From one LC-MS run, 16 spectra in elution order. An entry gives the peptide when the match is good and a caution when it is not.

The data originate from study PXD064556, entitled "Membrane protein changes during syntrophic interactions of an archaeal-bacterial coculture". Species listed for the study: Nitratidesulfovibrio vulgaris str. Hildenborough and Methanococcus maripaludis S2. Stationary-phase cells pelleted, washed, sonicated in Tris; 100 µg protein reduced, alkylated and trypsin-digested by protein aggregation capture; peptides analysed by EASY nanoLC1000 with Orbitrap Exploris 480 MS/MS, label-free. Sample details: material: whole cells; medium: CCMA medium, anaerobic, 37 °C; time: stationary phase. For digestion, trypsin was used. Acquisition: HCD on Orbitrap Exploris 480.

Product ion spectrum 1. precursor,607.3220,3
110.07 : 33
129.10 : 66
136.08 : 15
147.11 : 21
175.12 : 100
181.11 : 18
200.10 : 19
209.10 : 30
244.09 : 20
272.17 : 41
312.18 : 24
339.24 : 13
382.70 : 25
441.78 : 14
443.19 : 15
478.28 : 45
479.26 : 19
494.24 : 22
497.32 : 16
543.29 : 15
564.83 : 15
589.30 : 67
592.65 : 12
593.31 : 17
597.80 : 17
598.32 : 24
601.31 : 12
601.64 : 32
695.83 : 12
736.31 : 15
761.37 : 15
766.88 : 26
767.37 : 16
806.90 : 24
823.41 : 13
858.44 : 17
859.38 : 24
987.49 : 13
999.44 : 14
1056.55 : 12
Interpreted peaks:
y1+ 175.12
Imm-H 110.07
precursor-NH3+++ 601.64
b15++ 766.88
b7++ 382.70
y11-NH3++ 598.32
y8+ 858.44
b16++ 823.41
b13++ 695.83
precursor-H2O+++ 601.31
y10+ 1056.55
Peptide: ARDAHGRPTPAMEAALR, good, 90%
PTMs: none
Formula: C75H126N28O23S
Share of listed intensity explained: 32%
Protein match: Smr family protein (DVU_2331, Q729L9)
Residues: 114-130
Residues whose order the peaks leave open: A1-R7, P8-T9, P10-E13

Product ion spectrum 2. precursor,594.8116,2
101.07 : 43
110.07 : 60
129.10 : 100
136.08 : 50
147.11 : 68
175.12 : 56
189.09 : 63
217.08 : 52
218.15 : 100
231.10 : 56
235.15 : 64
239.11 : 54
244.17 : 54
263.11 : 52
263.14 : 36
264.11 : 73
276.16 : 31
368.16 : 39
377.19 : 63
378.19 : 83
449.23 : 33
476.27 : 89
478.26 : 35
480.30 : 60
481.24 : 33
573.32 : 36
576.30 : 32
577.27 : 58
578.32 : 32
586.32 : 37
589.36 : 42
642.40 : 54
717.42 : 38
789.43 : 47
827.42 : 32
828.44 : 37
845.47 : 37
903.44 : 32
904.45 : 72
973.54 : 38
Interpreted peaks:
y1-H2O+ 129.10
y1+ 147.11
a2+ 235.15
Imm-H 110.07
y2+ 244.17
Imm-Y 136.08
b2+ 263.14
y7+ 827.42
Peptide: VYVGM(+15.99)HEIPK, good, 90%
PTMs: oxidation on M5
Formula: C54H85N13O15S
Share of listed intensity explained: 22%
Protein match: Small ribosomal subunit protein uS8 (rpsH, Q72CG6)
Residues: 81-90
Residues whose order the peaks leave open: V1-Y2, G4-I8

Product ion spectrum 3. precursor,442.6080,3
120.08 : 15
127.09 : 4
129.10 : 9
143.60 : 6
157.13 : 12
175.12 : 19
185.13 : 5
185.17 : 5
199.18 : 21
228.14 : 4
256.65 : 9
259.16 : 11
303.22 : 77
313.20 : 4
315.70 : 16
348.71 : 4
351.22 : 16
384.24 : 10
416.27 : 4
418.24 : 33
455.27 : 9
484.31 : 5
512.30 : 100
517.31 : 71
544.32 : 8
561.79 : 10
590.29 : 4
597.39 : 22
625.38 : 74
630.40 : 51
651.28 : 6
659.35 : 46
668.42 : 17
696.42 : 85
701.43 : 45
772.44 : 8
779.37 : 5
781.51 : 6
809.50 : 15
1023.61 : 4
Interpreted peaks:
b5+ 512.30
b7+ 696.42
y2+ 303.22
b6+ 625.38
y4+ 517.31
y5+ 630.40
y6+ 701.43
y3+ 418.24
a6+ 597.39
y1+ 175.12
a7+ 668.42
y5++ 315.70
y6++ 351.22
b8+ 809.50
int(LA-CO) 157.13
y4++ 259.16
b3+ 384.24
b5++ 256.65
b4+ 455.27
a8+ 781.51
y2-NH3++ 143.60
int(LA) 185.13
b10+ 1023.61
b2-NH3++ 127.09
b4++ 228.14
b6++ 313.20
b7++ 348.71
Peptide: RLNAGLAIVDKR, firm, 99%
PTMs: none
Formula: C57H104N20O16
Share of listed intensity explained: 83%
Protein match: Ribose-phosphate pyrophosphokinase (prsA, Q72BQ9)
Residues: 182-193
Residues whose order the peaks leave open: R1-N3
Further peaks fit a co-eluting peptide: LIDQAGLR [z=2] - y4+ 416.27, y5+ 544.32, y6+ 659.35, y7+ 772.44

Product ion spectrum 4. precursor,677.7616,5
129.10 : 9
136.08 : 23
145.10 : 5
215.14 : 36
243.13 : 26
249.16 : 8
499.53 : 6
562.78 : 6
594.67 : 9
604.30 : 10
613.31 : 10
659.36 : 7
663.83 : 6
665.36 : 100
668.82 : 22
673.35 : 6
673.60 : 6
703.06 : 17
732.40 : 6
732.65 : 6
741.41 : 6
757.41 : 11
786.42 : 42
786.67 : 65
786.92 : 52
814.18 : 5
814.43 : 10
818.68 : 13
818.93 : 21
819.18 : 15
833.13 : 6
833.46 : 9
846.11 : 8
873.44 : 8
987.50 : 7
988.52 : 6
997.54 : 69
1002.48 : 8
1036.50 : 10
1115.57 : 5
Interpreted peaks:
y20+++ 665.36
y20++ 997.54
a2+ 215.14
b2+ 243.13
Imm-Y 136.08
y21+++ 703.06
y22+++ 757.41
y1-H2O+ 129.10
y18+++ 594.67
b10+ 1002.48
y15++ 741.41
y15-H2O++ 732.40
b11+ 1115.57
Peptide: LESEEKTAGGLYIPDTAKEKPSRGEVVAAGPGK, good, 90%
PTMs: none
Formula: C147H242N40O51
Share of listed intensity explained: 46%
Protein match: Co-chaperonin GroES (groES, Q72AL5)
Residues: 15-47
Residues whose order the peaks leave open: L1-E2, S3-G10, P14-D15, T16-K18, E19-K33

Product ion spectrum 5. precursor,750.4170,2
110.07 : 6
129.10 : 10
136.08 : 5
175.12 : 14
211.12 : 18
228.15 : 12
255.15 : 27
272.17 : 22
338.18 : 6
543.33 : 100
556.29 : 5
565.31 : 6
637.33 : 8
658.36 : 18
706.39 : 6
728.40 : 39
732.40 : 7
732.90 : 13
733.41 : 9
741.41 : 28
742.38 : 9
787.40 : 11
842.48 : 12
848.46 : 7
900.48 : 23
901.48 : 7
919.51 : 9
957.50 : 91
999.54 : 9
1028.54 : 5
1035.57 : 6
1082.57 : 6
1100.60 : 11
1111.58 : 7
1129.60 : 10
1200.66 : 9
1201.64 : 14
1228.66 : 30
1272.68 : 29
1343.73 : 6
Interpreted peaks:
y5+ 543.33
b9+ 957.50
b12+ 1228.66
y12+ 1272.68
precursor-H2O++ 741.41
y2-NH3+ 255.15
y8+ 900.48
y2+ 272.17
y6+ 658.36
b2-NH3+ 211.12
y1+ 175.12
y11+ 1201.64
b8+ 842.48
b2+ 228.15
y10+ 1100.60
y7+ 787.40
b11+ 1129.60
y9+ 999.54
a12+ 1200.66
b11-H2O+ 1111.58
y13-NH3++ 706.39
b10+ 1028.54
b11-H2O++ 556.29
Peptide: ARATTVLEDATVPR, firm, 99%
PTMs: none
Formula: C63H110N20O22
Share of listed intensity explained: 76%
Protein match: Glycolate oxidase, subunit GlcD (glcD, Q726S9)
Residues: 334-347
Residues whose order the peaks leave open: A1-R2

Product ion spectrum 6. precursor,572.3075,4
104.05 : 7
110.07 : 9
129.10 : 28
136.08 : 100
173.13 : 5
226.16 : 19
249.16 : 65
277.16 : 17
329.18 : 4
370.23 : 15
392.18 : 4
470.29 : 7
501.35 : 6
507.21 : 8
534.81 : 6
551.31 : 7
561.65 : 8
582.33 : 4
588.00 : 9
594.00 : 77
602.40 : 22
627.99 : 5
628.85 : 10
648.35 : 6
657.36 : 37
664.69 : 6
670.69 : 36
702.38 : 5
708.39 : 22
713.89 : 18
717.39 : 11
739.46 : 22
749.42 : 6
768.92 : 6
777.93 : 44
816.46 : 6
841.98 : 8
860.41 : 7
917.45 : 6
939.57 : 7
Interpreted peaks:
Imm-Y 136.08
y17+++ 594.00
a2+ 249.16
y15++ 777.93
y12++ 657.36
y19+++ 670.69
y1-H2O+ 129.10
y20+++ 708.39
y5+ 602.40
y6+ 739.46
int(PK) 226.16
y13++ 713.89
b2+ 277.16
y6++ 370.23
y11++ 628.85
Imm-H 110.07
b4+ 507.21
y16+++ 561.65
y16++ 841.98
Imm-M 104.05
y8++ 470.29
b8+ 860.41
y8+ 939.57
y12-H2O++ 648.35
y9++ 534.81
y15-H2O++ 768.92
y4+ 501.35
y14++ 749.42
b3+ 392.18
Peptide: YLDDPKGALGGMESIHTVVRK, firm, 99%
PTMs: none
Formula: C100H164N28O31S
Share of listed intensity explained: 90%
Protein match: Glycine/betaine/L-proline ABC transporter, periplasmic-binding protein (DVU_2297, Q729Q3)
Residues: 206-226
Residues whose order the peaks leave open: G11-M12, S14-I15, V18-K21

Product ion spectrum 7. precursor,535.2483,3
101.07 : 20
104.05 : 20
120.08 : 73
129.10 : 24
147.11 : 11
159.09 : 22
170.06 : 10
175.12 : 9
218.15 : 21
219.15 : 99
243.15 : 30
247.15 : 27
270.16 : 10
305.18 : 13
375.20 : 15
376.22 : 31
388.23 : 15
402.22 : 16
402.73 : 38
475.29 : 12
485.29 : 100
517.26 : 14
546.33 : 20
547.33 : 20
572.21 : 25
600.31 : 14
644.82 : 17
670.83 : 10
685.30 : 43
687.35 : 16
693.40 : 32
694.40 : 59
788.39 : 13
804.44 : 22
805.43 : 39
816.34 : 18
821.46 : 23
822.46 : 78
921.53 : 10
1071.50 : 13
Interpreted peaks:
y5+ 485.29
Imm-F 120.08
b6+ 685.30
y5++ 243.15
b5+ 572.21
Imm-M 104.05
b7+ 816.34
y7+ 687.35
y4+ 388.23
y6+ 600.31
y8+ 788.39
y1+ 175.12
Peptide: DGHFDLMTSDPAAAR, firm, 99%
PTMs: none
Formula: C67H102N20O24S
Share of listed intensity explained: 34%
Protein match: Aspartate--tRNA(Asp/Asn) ligase (aspS, Q725Q7)
Residues: 473-487
Residues whose order the peaks leave open: D1-D5
Further peaks fit a co-eluting peptide: FVQFAVATGK [z=2] - y1+ 147.11, b2+ 247.15, y3+ 305.18, b3+ 375.20, y4+ 376.22, y5+ 475.29, y6+ 546.33, y7+ 693.40, y8+ 821.46

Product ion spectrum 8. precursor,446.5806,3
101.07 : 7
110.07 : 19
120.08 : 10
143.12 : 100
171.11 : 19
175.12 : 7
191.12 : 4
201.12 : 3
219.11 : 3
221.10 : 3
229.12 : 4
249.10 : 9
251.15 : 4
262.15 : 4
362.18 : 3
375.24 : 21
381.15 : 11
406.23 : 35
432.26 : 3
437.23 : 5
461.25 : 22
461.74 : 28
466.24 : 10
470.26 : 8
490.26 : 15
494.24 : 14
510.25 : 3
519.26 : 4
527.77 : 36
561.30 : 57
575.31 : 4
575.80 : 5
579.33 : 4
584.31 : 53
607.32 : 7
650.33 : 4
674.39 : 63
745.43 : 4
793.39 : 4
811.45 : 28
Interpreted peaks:
a2+ 143.12
y6+ 674.39
y5+ 561.30
y10++ 584.31
y9++ 527.77
y7++ 406.23
y7+ 811.45
y8-NH3++ 461.74
y8-H2O++ 461.25
y3+ 375.24
Imm-H 110.07
b2+ 171.11
y4+ 490.26
int(LDQH) 494.24
int(DQH) 381.15
y8++ 470.26
y1+ 175.12
Imm-Q 101.07
y10-NH3++ 575.80
int(HL) 251.15
int(LD) 229.12
y2+ 262.15
y9-NH3++ 519.26
y10-H2O++ 575.31
int(LS) 201.12
Peptide: GLLDQHLADLSR, firm, 99%
PTMs: none
Formula: C57H96N18O19
Share of listed intensity explained: 88%
Protein match: Phosphomethylpyrimidine synthase (thiC, Q72C73)
Residues: 12-23
Residues whose order the peaks leave open: G1-L2

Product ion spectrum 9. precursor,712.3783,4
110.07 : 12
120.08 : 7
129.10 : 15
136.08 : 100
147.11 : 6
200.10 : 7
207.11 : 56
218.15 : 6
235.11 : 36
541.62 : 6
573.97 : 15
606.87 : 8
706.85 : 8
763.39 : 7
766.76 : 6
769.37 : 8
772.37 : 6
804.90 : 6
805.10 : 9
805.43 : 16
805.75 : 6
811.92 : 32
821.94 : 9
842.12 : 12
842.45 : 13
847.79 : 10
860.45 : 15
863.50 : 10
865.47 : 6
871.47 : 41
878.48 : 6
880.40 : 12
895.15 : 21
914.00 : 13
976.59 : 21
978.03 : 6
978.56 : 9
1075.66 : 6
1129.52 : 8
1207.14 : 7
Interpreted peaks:
Imm-Y 136.08
a2+ 207.11
y22+++ 871.47
b2+ 235.11
y8+ 976.59
y23+++ 895.15
y1-H2O+ 129.10
y15++ 914.00
Imm-H 110.07
y7+ 863.50
y21+++ 847.79
y20+++ 805.10
y13++ 821.94
y10++ 606.87
int(AQ) 200.10
y20++ 1207.14
Imm-F 120.08
y14++ 878.48
y16++ 978.03
y19+++ 766.76
y9+ 1075.66
y1+ 147.11
y2+ 218.15
Peptide: YAAQDTELKALWEDHVLFEKQLAK, firm, 99%
PTMs: none
Formula: C131H200N32O39
Share of listed intensity explained: 69%
Protein match: DUF465 domain-containing protein (DVU_1375, Q72CA8)
Residues: 12-35
Residues whose order the peaks leave open: T6-L8, W12-D14, F18-L22

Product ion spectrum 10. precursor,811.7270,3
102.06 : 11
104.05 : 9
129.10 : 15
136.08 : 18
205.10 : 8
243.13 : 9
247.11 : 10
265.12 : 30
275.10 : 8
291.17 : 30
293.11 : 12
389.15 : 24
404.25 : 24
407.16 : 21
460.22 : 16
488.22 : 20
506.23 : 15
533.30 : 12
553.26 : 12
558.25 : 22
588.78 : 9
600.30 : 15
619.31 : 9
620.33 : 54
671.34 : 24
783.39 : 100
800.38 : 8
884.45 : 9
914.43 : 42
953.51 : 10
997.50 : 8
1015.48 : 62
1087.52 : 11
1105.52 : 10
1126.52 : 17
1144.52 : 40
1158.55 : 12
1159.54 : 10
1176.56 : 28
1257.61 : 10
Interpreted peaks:
y7+ 783.39
y9+ 1015.48
y6+ 620.33
y8+ 914.43
y10+ 1144.52
a2+ 265.12
y3+ 291.17
b10+ 1176.56
b3-H2O+ 389.15
y4+ 404.25
b3+ 407.16
b4-H2O+ 488.22
Imm-Y 136.08
y10-H2O+ 1126.52
b4+ 506.23
y1-H2O+ 129.10
b2+ 293.11
b9++ 553.26
b10-H2O+ 1158.55
y5+ 533.30
a1+ 102.06
b9-H2O+ 1087.52
y11+ 1257.61
b9+ 1105.52
b10-NH3+ 1159.54
Imm-M 104.05
b10++ 588.78
b5+ 619.31
int(LE) 243.13
b2-H2O+ 275.10
Peptide: EYNVLKENDALETMYSEIGSK, firm, 99%
PTMs: none
Formula: C105H165N25O39S
Share of listed intensity explained: 84%
Protein match: Large ribosomal subunit protein eL20 (rpl18a, Q6M157)
Residues: 23-43
Residues whose order the peaks leave open: E1-Y2, K6-D9, G19-K21

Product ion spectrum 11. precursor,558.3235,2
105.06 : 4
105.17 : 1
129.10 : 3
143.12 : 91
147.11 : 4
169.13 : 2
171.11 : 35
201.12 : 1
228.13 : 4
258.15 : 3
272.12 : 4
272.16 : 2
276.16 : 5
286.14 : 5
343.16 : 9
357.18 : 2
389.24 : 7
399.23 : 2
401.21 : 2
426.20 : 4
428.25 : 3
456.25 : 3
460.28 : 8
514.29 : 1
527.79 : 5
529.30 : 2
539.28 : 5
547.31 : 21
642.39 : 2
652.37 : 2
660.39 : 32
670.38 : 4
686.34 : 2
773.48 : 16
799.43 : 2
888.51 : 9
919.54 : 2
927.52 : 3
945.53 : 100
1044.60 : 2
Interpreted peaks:
y9+ 945.53
a2+ 143.12
b2+ 171.11
y6+ 660.39
y5+ 547.31
y7+ 773.48
b4+ 343.16
y8+ 888.51
y4+ 460.28
y3+ 389.24
int(GDI) 286.14
y2+ 276.16
b3+ 228.13
int(VGD) 272.12
y1+ 147.11
y2-H2O+ 258.15
y9-H2O+ 927.52
y1-H2O+ 129.10
a5+ 428.25
b5+ 456.25
y6-H2O+ 642.39
y5-H2O+ 529.30
int(LSA) 272.16
int(SALE) 401.21
int(GDIL) 399.23
y10+ 1044.60
y10-NH3++ 514.29
int(LS) 201.12
Peptide: AVGDILSALEK, firm, 99%
PTMs: none
Formula: C49H86N12O17
Share of listed intensity explained: 91%
Protein match: Polyribonucleotide nucleotidyltransferase (pnp, Q72ER6)
Residues: 299-309
Residues whose order the peaks leave open: none

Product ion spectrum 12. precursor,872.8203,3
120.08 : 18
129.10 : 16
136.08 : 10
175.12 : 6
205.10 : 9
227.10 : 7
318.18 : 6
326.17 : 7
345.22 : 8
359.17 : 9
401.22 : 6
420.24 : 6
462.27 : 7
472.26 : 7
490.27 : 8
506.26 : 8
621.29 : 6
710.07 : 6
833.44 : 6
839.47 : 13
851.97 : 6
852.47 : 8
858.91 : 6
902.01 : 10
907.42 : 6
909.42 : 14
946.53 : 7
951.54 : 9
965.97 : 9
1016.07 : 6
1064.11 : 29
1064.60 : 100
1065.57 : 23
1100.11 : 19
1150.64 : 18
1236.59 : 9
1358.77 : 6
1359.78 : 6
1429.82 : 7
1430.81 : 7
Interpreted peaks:
Imm-F 120.08
b2+ 205.10
y16++ 13C 852.47
y4+ 506.26
b5+ 490.27
int(PEV) 326.17
b5-H2O+ 472.26
y8+ 946.53
y13+ 1429.82
a5+ 462.27
y1+ 175.12
b4-H2O+ 401.22
b3+ 318.18
y7+ 833.44
y5+ 621.29
y12+ 13C 1359.78
y12+ 1358.77
y16++ 851.97
Peptide: FGLTAPEVVSSVAGQKVILVDTTER, good, 90%
PTMs: none
Formula: C116H194N30O38
Share of listed intensity explained: 28%
Protein match: inorganic diphosphatase (ppaC, Q72BJ9)
Residues: 52-76
Residues whose order the peaks leave open: F1-G2, T4-A5, P6-V9, S10-V12, G14-V17, L19-V20, T22-E24

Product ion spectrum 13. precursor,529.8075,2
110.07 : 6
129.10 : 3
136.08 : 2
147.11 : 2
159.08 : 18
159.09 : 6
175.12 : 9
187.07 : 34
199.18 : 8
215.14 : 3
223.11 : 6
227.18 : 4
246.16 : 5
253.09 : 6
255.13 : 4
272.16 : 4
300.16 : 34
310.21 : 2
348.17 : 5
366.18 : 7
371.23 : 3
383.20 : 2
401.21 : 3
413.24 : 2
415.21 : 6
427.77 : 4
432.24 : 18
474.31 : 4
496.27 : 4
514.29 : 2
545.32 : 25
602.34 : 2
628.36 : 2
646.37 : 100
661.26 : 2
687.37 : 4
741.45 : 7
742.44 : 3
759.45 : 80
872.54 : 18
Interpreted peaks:
y5+ 646.37
y6+ 759.45
b2+ 187.07
b3+ 300.16
y4+ 545.32
y7+ 872.54
y3+ 432.24
a2+ 159.08
y1+ 175.12
int(LL-CO) 199.18
y6-H2O+ 741.45
y3-NH3+ 415.21
Imm-W 159.09
y2+ 246.16
y7-H2O++ 427.77
a3+ 272.16
b5-H2O+ 496.27
int(LL) 227.18
y6-H2O++ 371.23
int(LT) 215.14
y5-H2O+ 628.36
b5+ 514.29
b4+ 413.24
Peptide: DALLTLWAR, firm, 99%
PTMs: none
Formula: C49H79N13O13
Share of listed intensity explained: 86%
Protein match: Uncharacterized protein (DVU_3201, Q725L2)
Residues: 332-340
Residues whose order the peaks leave open: D1-A2

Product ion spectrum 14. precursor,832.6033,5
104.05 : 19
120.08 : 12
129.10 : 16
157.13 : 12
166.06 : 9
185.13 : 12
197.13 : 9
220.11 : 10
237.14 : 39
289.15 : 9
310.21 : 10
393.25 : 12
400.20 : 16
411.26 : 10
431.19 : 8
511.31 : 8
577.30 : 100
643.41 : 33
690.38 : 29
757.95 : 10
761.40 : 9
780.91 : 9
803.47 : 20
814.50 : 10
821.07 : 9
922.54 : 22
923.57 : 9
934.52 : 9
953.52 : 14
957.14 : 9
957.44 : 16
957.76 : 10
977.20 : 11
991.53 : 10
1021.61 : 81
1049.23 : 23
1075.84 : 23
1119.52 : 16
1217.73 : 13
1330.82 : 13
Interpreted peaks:
y5+ 577.30
b2+ 237.14
y6+ 690.38
b29+++ 1075.84
y7+ 803.47
Imm-M 104.05
y1-H2O+ 129.10
b30+++ 1119.52
b3+ 400.20
Imm-F 120.08
y9+ 991.53
y5++ 289.15
y8+ 934.52
int(PGFE) 431.19
Peptide: VHYTGTLDDGTEFDSSRDREPLEFTLGEGMLIPGFEK, tentative, 60%; or none of these, tentative, 40%

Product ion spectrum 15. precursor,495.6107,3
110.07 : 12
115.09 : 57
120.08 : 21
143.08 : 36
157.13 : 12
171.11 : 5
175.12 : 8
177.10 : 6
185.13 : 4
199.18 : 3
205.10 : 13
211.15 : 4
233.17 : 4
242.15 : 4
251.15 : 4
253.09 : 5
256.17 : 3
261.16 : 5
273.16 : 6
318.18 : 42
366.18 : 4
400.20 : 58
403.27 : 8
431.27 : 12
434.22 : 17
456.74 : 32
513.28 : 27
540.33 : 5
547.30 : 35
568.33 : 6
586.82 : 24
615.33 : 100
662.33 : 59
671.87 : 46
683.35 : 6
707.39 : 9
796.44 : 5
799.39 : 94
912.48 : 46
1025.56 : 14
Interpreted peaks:
y11++ 615.33
y7+ 799.39
y6+ 662.33
y7++ 400.20
a2+ 115.09
y8+ 912.48
y12++ 671.87
int(LGF) 318.18
b2+ 143.08
y5+ 547.30
y8++ 456.74
y9++ 513.28
y10++ 586.82
Imm-F 120.08
y4+ 434.22
y9+ 1025.56
int(GF) 205.10
int(AL-CO) 157.13
Imm-H 110.07
int(LGFL) 431.27
y13++ 707.39
y1+ 175.12
int(GF-CO) 177.10
int(FL) 261.16
int(LG) 171.11
int(HD) 253.09
int(FL-CO) 233.17
int(LHD) 366.18
int(LH) 251.15
int(ALG) 242.15
int(AL) 185.13
b3+ 256.17
Peptide: AALGFLLHDLGMAR, firm, 99%
PTMs: none
Formula: C67H109N19O17S
Share of listed intensity explained: 95%
Protein match: HD domain protein (DVU_2515, Q728T7)
Residues: 194-207
Residues whose order the peaks leave open: G11-A13

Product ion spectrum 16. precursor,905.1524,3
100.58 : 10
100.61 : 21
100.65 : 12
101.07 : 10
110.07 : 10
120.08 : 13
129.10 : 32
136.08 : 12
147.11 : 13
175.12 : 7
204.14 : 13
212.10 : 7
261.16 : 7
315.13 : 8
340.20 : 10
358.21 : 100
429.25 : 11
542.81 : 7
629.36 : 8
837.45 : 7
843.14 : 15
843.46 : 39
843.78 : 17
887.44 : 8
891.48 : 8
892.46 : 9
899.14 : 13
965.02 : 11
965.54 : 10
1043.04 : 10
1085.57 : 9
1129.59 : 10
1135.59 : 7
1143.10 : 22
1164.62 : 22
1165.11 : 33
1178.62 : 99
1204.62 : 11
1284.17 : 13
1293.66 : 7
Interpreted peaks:
y4+ 358.21
b21++ 1178.62
y1-H2O+ 129.10
b20++ 1143.10
y1+ 147.11
precursor-H2O+++ 899.14
y2+ 204.14
Imm-F 120.08
b24++ 1284.17
y5+ 429.25
Imm-Q 101.07
b18++ 1043.04
y4-H2O+ 340.20
b3+ 315.13
y7+ 629.36
y3+ 261.16
y11++ 542.81
int(PGG) 212.10
Peptide: ADQLLEDRLFEVAEALRDSLAPGGK, good, 90%
PTMs: none
Formula: C118H193N33O40
Share of listed intensity explained: 57%
Protein match: Conserved domain protein (DVU_0907, Q72DM2)
Residues: 192-216
Residues whose order the peaks leave open: A1-Q3, L4-E14, A15-D18, S19-L20